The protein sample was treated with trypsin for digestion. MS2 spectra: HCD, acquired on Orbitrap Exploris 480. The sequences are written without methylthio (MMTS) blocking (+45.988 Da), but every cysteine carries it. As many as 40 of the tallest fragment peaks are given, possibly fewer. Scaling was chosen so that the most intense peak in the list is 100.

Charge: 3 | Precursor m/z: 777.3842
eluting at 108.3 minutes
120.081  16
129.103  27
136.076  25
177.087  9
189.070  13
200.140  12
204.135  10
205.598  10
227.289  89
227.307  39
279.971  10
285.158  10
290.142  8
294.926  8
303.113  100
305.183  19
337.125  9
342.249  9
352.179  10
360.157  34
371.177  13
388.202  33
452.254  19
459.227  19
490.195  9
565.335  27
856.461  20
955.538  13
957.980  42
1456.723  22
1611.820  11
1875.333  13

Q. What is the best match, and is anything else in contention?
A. MGNLPFDVKDEEVYQLFTGK
How sure: near certain, 99%
Alternative assignments: none found

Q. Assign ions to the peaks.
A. y2 204.135, y3 305.183, y4 452.254, y5 565.335, y7 856.461, y8 955.538, y12 1456.723, y16++ 957.980, b2 189.070, b3 303.113, y1-H2O 129.103, internal-GNL 285.158, internal-PFD 360.157, internal-PFDV 459.227, immonium F 120.081, immonium Y 136.076

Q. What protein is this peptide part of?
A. At5g46840 (MZA15.26, Q9LUK6), residues 287 to 306 (other genes whose proteins hold it: 3).

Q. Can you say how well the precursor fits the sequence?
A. Since the calculated m/z is 777.3840, the error works out to +0.3 ppm.

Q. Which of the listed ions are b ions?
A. b2 and b3.